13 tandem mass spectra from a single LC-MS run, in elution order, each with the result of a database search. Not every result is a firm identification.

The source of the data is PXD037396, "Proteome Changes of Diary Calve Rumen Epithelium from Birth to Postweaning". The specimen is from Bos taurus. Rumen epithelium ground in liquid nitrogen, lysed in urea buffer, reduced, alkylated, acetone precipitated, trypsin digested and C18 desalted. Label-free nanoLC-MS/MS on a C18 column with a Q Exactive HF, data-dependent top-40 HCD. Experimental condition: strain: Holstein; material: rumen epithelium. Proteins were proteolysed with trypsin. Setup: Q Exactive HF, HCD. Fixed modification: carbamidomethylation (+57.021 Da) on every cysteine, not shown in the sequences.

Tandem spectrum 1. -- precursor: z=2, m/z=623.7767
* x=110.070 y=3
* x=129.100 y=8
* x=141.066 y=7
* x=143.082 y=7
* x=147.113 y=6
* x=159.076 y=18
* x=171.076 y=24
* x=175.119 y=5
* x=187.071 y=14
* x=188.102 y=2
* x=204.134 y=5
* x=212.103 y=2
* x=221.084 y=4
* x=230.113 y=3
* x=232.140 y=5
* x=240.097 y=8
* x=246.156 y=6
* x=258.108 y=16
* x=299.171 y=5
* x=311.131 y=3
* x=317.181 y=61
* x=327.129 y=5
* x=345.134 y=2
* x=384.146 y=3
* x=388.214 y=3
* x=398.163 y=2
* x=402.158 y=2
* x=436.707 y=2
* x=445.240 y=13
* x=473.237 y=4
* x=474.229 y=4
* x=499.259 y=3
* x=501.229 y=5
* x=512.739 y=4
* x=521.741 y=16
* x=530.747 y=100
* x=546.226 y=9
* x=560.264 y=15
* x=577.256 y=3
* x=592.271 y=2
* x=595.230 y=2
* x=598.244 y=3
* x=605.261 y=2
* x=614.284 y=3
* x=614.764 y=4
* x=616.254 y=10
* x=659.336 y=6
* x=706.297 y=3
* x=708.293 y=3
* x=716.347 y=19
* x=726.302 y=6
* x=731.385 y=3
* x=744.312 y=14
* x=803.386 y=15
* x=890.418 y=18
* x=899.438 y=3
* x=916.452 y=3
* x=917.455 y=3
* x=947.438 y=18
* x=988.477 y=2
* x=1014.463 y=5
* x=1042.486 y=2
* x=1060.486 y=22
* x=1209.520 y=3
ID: GEP(+15.99)GSSGVDGAP(+15.99)GK
Match probability: 90%
Other contenders: none in contention
PTMs: oxidation on P3 and oxidation on P12; Chemical formula: C49H79N15O23; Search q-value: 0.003
Matched peaks: {"internal-P(+15.99)G-CO": 143.082, "y1": 147.113, "a2": 159.076, "internal-P(+15.99)G": 171.076, "b2": 187.071, "y2": 204.134, "internal-P(+15.99)GS-H2O": 240.097, "internal-P(+15.99)GS": 258.108, "y3-H2O": 299.171, "y3": 317.181, "y4": 388.214, "internal-P(+15.99)GSSG": 402.158, "y10-H2O^2+": 436.707, "y5": 445.240, "y11^2+": 474.229, "internal-P(+15.99)GSSGV": 501.229, "y12-H2O^2+": 521.741, "y12^2+": 530.747, "y6": 560.264, "precursor-H2O^2+": 614.764, "y7": 659.336, "y8": 716.347, "y9": 803.386, "y10": 890.418, "y11": 947.438, "y12-H2O": 1042.486, "y12": 1060.486}

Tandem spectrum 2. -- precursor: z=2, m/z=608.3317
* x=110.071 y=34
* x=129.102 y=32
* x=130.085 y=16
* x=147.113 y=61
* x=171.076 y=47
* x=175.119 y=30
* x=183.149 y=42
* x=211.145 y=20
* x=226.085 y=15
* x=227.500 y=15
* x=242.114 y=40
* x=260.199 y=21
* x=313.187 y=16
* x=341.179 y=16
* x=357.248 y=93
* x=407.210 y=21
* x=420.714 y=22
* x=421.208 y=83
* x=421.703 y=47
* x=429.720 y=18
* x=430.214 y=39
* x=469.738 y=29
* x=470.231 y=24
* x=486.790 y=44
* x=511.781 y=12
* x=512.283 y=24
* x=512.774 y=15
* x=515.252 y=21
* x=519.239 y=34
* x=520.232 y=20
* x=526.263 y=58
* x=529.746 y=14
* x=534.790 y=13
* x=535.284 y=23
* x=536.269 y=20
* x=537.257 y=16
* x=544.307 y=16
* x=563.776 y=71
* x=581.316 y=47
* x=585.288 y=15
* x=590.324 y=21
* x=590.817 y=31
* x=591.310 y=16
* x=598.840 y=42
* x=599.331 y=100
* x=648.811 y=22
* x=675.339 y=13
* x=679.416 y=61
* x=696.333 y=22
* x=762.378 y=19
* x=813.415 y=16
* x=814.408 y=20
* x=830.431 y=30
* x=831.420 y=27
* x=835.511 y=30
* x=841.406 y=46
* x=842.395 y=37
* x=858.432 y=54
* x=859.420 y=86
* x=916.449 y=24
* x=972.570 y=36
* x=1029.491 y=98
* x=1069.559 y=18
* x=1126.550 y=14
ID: QN(+0.98)HRPPQPLK
Match probability: 98%
Other contenders: none in contention
PTMs: deamidation on N2; Chemical formula: C53H86N18O15; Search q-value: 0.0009
Matched peaks: {"imm. H": 110.071, "y1-H2O": 129.102, "y1-NH3": 130.085, "y1": 147.113, "internal-PL-CO": 183.149, "internal-PL": 211.145, "b2-H2O": 226.085, "y2": 260.199, "y3": 357.248, "b7-H2O^2+": 421.208, "b7-NH3^2+": 421.703, "b7^2+": 430.214, "b8-H2O^2+": 469.738, "b8-NH3^2+": 470.231, "y8^2+": 486.790, "b4-H2O": 519.239, "b4-NH3": 520.232, "b9^2+": 535.284, "b4": 537.257, "y9^2+": 544.307, "precursor-H2O^2+": 599.331, "y6": 679.416, "a7": 831.420, "y7": 835.511, "b7-H2O": 841.406, "b7-NH3": 842.395, "b7": 859.420, "y8": 972.570, "b9": 1069.559}

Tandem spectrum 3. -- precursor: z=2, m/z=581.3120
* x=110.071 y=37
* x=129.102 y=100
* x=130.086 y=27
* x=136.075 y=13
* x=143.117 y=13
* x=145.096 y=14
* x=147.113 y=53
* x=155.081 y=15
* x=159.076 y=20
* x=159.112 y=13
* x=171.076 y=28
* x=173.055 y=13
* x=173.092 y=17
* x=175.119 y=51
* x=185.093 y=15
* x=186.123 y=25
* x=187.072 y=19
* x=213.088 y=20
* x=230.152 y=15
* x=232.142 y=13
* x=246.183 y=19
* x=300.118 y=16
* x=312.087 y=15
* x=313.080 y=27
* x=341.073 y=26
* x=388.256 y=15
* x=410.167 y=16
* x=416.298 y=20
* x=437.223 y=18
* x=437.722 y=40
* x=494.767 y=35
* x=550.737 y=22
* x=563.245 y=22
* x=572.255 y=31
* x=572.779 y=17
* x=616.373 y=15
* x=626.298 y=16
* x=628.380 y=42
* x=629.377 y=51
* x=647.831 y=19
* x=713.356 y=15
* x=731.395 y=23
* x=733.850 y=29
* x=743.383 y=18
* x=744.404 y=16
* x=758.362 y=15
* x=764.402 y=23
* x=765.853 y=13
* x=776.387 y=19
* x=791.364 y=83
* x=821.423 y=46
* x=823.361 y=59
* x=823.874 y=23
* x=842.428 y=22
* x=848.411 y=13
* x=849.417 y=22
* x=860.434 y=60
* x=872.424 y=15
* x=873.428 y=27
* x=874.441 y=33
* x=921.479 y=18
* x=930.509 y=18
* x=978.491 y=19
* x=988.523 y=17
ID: ATKEDIDAAVK via the M+1 peak
Match probability: 99%
Other contenders: none in contention
PTMs: none; Chemical formula: C49H85N13O19; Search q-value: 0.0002
Matched peaks: {"y1-H2O": 129.102, "y1-NH3": 130.086, "a2": 145.096, "y1": 147.113, "b2-H2O": 155.081, "b2": 173.092, "y2": 246.183, "y4": 388.256, "y9^2+": 494.767, "y6": 616.373, "y7": 731.395, "y8-H2O": 842.428, "y8": 860.434, "y9": 988.523}

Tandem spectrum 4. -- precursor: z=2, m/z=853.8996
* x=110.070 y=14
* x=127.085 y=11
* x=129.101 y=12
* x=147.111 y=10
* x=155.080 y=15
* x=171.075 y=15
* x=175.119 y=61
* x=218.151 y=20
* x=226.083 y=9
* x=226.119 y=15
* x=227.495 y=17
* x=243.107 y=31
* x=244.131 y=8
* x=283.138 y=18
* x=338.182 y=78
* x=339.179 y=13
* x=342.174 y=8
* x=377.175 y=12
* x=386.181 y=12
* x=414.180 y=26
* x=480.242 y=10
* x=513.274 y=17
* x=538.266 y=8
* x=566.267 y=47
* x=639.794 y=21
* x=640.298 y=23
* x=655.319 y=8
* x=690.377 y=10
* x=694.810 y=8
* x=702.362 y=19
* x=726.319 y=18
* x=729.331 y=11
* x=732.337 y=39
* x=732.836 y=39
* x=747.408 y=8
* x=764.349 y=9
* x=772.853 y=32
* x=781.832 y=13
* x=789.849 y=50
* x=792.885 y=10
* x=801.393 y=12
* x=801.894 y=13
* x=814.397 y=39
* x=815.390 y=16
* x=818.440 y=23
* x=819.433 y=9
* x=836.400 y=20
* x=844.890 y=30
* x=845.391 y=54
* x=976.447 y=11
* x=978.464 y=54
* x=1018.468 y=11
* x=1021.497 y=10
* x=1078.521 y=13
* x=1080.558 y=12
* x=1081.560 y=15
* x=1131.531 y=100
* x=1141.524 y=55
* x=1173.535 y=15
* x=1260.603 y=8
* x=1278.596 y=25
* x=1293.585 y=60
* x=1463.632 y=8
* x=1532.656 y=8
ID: KN(+0.98)GQHYCGASLISDR
Match probability: 98%
Other contenders: none in contention
PTMs: deamidation on N2; Chemical formula: C70H111N23O25S; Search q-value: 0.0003
Matched peaks: {"imm. H": 110.070, "y1": 175.119, "b2-H2O": 226.119, "b2": 244.131, "b3-H2O": 283.138, "y3": 377.175, "b5": 566.267, "y11^2+": 639.794, "y11^2+ M+1": 640.298, "y6": 690.377, "y12-H2O^2+": 694.810, "b6": 729.331, "y13^2+": 732.337, "y13^2+ M+1": 732.836, "y14^2+": 789.849, "y8": 818.440, "precursor-H2O^2+": 844.890, "precursor-NH3^2+": 845.391, "y9": 978.464, "y10": 1141.524, "y11": 1278.596, "b14": 1532.656}

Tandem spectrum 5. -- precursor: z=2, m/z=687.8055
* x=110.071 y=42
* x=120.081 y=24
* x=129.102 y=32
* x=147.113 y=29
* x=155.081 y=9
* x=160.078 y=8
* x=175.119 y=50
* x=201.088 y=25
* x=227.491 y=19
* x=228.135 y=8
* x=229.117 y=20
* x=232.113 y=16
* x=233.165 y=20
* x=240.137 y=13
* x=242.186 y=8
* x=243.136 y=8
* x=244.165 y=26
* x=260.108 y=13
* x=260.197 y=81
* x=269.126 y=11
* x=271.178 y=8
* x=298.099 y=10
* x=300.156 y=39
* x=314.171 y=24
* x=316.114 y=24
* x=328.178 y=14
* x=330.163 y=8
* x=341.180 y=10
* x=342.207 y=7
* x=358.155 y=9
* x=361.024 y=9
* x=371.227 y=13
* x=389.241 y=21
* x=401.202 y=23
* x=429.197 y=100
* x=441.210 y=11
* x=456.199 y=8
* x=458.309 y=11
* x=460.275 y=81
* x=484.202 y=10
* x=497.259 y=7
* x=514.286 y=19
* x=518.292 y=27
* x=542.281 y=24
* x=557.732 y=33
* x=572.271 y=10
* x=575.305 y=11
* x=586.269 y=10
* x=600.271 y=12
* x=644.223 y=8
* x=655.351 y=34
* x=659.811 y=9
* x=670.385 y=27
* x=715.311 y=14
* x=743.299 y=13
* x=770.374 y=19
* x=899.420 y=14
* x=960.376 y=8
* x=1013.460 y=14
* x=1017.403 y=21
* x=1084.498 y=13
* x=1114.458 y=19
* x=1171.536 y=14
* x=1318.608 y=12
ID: IFPGNMDNN(+0.98)SHK
Match probability: 40%
Other contenders: IFPGNMDN(+0.98)NSHK (prob. 35%)
Same sequence; the site is what is uncertain.
Matched peaks, taking the likeliest candidate: {"imm. H": 110.071, "imm. F": 120.081, "y1-H2O": 129.102, "y1": 147.113, "a2": 233.165, "y6^2+": 358.155, "y10^2+": 557.732, "y5": 600.271, "y6": 715.311, "y8": 960.376, "y9": 1017.403, "y10": 1114.458}

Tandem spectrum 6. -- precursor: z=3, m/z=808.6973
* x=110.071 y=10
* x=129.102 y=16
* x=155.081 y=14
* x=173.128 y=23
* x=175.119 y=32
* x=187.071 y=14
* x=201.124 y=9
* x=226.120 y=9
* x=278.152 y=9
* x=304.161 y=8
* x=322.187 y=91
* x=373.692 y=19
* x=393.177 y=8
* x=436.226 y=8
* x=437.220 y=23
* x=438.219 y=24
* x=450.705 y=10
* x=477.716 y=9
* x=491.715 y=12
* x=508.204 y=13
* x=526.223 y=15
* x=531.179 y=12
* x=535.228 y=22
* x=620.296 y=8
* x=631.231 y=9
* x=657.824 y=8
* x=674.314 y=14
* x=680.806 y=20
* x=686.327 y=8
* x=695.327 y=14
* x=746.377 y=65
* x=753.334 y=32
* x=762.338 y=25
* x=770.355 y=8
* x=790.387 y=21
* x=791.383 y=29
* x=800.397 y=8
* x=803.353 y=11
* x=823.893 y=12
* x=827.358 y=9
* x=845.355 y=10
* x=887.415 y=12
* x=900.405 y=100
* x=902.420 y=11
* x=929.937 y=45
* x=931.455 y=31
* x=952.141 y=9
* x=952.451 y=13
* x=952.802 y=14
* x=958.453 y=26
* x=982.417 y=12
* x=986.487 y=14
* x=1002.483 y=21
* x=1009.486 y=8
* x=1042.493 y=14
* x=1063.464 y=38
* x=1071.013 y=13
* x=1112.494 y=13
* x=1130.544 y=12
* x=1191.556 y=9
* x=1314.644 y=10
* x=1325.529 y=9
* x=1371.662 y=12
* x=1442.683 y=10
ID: DDREDITHSYKYPEGSPEER via the M+1 peak
Match probability: 99%
Other contenders: none in contention
PTMs: none; Chemical formula: C102H151N29O40; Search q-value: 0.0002
Matched peaks: {"imm. H": 110.071, "y1": 175.119, "y2": 304.161, "y7-H2O^2+": 393.177, "y8^2+": 450.705, "b8^2+": 491.715, "b9-H2O^2+": 526.223, "b9^2+": 535.228, "b5": 631.231, "y6": 674.314, "b11^2+": 680.806, "b12-H2O^2+": 753.334, "b12^2+": 762.338, "y7": 803.353, "b7-H2O": 827.358, "b7": 845.355, "y8": 900.405, "b8": 982.417, "y9": 1063.464, "y10": 1191.556}

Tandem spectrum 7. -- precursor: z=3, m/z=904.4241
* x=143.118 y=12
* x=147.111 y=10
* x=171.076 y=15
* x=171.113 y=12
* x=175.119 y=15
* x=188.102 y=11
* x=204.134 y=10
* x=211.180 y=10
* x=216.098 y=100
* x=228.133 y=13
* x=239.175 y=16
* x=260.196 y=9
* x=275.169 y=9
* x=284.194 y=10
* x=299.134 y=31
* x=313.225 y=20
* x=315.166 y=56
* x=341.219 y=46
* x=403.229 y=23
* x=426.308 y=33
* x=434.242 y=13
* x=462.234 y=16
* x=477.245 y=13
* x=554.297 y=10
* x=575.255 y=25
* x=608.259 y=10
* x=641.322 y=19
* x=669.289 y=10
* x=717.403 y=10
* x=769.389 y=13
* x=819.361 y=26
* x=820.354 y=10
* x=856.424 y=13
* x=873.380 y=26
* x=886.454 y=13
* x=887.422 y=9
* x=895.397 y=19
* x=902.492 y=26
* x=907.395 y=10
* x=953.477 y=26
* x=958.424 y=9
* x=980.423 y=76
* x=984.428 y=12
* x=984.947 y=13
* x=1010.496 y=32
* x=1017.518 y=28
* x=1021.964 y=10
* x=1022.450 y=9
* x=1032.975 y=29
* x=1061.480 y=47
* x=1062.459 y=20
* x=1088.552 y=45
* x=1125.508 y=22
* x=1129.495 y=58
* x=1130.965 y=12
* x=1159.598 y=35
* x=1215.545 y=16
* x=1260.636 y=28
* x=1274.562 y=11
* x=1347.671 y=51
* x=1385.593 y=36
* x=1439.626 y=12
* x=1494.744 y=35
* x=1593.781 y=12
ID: GLLGLP(+15.99)GQP(+15.99)GPP(+15.99)GHP(+15.99)GPP(+15.99)GEP(+15.99)GMDGAAGK
Match probability: 65%
Other contenders: GLLGLP(+15.99)GQP(+15.99)GP(+15.99)PGHP(+15.99)GPP(+15.99)GEP(+15.99)GMDGAAGK (prob. 5%)
Same sequence; the site is what is uncertain.
Matched peaks, taking the likeliest candidate: {"a2": 143.118, "y1": 147.111, "b2": 171.113, "y2": 204.134, "y3": 275.169, "b3": 284.194, "internal-P(+15.99)GQ": 299.134, "a4": 313.225, "b4": 341.219, "y5": 403.229, "internal-P(+15.99)GPP(+15.99)GH": 575.255, "y13^2+": 608.259, "y9": 819.361, "y19^2+": 895.397, "y21^2+": 980.423, "y24^2+": 1129.495, "y13": 1215.545, "b28-NH3^2+": 1274.562, "y15": 1385.593, "b17": 1593.781}

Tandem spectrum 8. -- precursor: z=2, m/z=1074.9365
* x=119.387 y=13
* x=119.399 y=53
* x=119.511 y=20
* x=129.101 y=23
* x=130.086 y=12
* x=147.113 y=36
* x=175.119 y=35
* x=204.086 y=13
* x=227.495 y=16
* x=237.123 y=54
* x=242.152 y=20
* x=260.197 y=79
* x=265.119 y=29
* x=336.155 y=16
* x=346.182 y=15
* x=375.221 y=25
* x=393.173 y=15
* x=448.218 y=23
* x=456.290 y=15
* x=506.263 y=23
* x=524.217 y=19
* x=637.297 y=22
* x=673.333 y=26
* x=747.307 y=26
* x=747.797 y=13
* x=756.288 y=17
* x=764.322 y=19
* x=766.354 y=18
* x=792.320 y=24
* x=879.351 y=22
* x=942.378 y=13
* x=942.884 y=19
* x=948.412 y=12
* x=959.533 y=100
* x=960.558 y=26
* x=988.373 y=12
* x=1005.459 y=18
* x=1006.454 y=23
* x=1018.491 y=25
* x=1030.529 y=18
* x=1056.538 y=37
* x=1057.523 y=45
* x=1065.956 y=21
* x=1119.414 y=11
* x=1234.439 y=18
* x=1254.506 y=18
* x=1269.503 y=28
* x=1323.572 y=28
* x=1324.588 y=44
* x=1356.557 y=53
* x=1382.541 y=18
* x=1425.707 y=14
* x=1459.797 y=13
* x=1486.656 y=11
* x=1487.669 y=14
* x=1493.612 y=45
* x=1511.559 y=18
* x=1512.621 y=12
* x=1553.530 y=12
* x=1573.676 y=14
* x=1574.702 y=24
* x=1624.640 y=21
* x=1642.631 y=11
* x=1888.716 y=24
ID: TYAGMMHSSCQQEMMDIK via the M+1 peak
Match probability: 99%
Other contenders: none in contention
PTMs: only the fixed ones; Chemical formula: C86H138N24O30S5; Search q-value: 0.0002
Matched peaks: {"y1-H2O": 129.101, "y1-NH3": 130.086, "y1": 147.113, "a2": 237.123, "y2": 260.197, "b2": 265.119, "b3": 336.155, "y3": 375.221, "b4": 393.173, "y4": 506.263, "b5": 524.217, "y5": 637.297, "y12^2+": 747.307, "b13^2+": 756.288, "a7": 764.322, "y6": 766.354, "b7": 792.320, "b8": 879.351, "y16^2+": 942.378, "y16^2+ M+1": 942.884, "y10": 1269.503, "y11": 1356.557, "b12": 1382.541, "y12": 1493.612, "b13": 1511.559, "y13": 1624.640, "b14": 1642.631, "b16": 1888.716}

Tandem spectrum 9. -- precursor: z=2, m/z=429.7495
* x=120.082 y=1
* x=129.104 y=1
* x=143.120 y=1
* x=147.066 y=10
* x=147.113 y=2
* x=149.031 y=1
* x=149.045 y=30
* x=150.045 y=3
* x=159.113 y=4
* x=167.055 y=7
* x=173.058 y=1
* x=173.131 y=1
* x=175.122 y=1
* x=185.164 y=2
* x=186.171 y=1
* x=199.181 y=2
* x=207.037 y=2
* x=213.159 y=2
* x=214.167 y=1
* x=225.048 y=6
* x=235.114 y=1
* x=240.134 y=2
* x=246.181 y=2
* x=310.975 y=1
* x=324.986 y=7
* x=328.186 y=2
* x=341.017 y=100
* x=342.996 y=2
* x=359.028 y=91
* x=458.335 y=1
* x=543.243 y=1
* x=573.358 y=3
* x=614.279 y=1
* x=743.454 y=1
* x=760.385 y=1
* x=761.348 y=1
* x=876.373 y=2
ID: N(+0.98)GLDVLVK
Match probability: 90%
Other contenders: none in contention
PTMs: deamidation on N1; Chemical formula: C38H67N9O13; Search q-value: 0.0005
Matched peaks: {"y1": 147.113, "b2": 173.058, "y2": 246.181, "y4": 458.335, "y5": 573.358, "y7": 743.454}

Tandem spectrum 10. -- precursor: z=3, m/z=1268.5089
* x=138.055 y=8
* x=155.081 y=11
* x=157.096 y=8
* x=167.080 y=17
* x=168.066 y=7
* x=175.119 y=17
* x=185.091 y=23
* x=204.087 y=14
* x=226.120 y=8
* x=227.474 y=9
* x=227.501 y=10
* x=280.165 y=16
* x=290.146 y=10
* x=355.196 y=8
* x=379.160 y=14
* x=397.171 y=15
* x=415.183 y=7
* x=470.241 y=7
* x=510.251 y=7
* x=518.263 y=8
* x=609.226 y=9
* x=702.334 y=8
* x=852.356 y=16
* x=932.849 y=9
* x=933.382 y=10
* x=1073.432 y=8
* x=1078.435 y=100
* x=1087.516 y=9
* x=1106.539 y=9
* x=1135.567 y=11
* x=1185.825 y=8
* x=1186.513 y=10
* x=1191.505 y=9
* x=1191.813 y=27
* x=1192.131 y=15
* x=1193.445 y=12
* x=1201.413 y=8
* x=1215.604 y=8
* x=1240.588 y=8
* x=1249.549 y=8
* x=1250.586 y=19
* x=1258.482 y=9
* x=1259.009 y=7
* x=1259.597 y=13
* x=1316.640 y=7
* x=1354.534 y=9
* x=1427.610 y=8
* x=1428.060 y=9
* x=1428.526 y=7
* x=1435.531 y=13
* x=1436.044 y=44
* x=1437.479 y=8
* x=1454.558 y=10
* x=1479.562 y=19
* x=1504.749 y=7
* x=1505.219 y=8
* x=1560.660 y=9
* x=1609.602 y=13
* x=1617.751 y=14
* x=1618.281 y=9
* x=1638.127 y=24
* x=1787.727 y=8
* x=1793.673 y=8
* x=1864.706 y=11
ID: ETPSLGPYSPCVLCTCN(+0.98)GHSETCDPESGVCNCR via the M+2 peak
Match probability: 85%
Other contenders: none in contention
PTMs: deamidation on N17; Chemical formula: C150H233N45O59S6
Matched peaks: {"y1": 175.119, "internal-PSLG": 355.196, "b4-H2O": 397.171, "b4": 415.183, "internal-PCVL": 470.241, "b5-H2O": 510.251, "y4": 609.226, "y7": 852.356, "y16^2+": 932.849, "y9": 1078.435, "y10": 1193.445, "y24^2+": 1435.531, "y24^2+ M+1": 1436.044, "y12": 1454.558, "y16": 1864.706}

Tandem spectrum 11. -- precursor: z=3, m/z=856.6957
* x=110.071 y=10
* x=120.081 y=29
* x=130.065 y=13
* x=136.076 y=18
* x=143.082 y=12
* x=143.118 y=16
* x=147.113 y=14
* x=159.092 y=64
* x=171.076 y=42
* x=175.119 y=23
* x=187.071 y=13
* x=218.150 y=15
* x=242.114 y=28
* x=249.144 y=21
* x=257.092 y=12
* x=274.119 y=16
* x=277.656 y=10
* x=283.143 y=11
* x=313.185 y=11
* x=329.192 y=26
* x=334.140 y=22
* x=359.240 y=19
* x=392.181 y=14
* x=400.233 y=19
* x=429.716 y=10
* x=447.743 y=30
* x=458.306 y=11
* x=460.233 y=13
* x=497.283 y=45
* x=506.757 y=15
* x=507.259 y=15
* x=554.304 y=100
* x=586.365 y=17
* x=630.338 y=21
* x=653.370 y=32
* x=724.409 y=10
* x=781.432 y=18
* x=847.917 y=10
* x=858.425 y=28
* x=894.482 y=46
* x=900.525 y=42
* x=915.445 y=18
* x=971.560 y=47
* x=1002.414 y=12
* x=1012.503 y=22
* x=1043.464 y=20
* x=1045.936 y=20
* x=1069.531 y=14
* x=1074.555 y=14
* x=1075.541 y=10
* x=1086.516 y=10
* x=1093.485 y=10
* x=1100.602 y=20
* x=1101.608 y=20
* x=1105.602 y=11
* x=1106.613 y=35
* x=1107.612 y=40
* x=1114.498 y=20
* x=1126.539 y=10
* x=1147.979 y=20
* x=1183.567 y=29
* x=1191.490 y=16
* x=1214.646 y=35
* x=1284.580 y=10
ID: WSGFSGGAIECETAENTEECIAK plus a sodium ion in place of a proton (+21.982 Da), site not determined
Match probability: 40%
Other contenders: none in contention
Matched peaks: {"imm. F": 120.081, "y1": 147.113, "imm. W": 159.092, "y2": 218.150, "b2": 274.119, "y18^2+": 1002.414, "y19^2+": 1045.936, "y9": 1093.485, "y21^2+": 1147.979, "y22^2+": 1191.490}

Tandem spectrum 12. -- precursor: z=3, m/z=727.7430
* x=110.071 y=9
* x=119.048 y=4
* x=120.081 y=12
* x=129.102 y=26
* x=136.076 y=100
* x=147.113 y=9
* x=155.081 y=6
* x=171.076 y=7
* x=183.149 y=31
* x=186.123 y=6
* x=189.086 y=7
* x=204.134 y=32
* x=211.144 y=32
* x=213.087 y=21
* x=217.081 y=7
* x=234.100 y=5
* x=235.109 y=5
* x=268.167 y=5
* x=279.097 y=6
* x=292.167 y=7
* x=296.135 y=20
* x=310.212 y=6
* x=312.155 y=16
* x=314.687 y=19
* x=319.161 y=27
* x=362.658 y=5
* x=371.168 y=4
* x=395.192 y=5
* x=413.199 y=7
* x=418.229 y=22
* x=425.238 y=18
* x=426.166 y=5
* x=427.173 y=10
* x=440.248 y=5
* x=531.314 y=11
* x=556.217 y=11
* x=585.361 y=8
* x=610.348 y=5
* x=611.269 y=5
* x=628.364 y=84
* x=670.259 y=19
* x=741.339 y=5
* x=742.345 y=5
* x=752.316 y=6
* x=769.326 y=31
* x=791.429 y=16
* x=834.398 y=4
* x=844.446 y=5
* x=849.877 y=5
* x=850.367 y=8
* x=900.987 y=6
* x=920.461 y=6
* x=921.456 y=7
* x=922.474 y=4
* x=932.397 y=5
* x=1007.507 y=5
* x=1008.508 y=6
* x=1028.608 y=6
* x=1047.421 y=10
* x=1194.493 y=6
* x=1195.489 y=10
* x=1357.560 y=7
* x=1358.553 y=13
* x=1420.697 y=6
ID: IGPILDN(+0.98)STLQSEVKPVLEK
Match probability: 55%
Other contenders: IGPILDNSTLQ(+0.98)SEVKPVLEK (prob. 10%); IGPILDNSTLQSEVKPVLEK via the M+1 peak (prob. 5%)
Matched peaks, taking the likeliest candidate: {"y1-H2O": 129.102, "y1": 147.113, "b3": 268.167, "y5": 585.361, "y15^2+": 844.446, "y16^2+": 900.987, "y9": 1028.608}

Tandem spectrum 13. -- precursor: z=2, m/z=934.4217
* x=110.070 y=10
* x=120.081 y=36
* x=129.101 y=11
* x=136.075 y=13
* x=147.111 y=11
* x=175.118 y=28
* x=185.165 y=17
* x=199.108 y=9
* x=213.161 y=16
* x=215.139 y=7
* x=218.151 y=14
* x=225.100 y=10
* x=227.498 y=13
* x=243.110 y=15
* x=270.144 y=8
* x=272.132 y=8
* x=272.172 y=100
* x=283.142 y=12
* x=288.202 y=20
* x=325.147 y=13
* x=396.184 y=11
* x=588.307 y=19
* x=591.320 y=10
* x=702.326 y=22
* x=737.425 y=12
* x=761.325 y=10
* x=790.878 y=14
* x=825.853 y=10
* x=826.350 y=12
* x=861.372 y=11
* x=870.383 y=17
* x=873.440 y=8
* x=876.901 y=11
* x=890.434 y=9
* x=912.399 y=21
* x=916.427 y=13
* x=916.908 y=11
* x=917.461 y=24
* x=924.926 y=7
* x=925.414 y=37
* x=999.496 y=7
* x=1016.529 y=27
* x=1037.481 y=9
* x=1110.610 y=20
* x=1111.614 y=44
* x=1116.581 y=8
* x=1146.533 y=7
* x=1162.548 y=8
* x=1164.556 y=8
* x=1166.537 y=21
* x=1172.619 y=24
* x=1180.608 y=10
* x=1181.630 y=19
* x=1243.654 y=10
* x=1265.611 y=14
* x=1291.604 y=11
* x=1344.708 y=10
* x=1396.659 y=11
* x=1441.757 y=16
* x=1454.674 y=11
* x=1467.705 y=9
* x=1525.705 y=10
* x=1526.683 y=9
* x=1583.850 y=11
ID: QN(+0.98)VAYEYLCHLEEAK
Match probability: 25%
Other contenders: QNVAYEYLCHLEEAK via the M+1 peak (prob. 20%); Q(+0.98)NVAYEYLCHLEEAK (prob. 15%)
Matched peaks, taking the likeliest candidate: {"imm. H": 110.070, "y1-H2O": 129.101, "imm. Y": 136.075, "y1": 147.111, "y2": 218.151, "b3-H2O": 325.147, "b4-H2O": 396.184, "b12^2+": 761.325, "b13^2+": 825.853, "b13^2+ M+1": 826.350, "b14^2+": 861.372, "precursor-H2O^2+": 925.414, "y8": 999.496, "y9": 1162.548, "y10": 1291.604, "y11": 1454.674, "y12": 1525.705}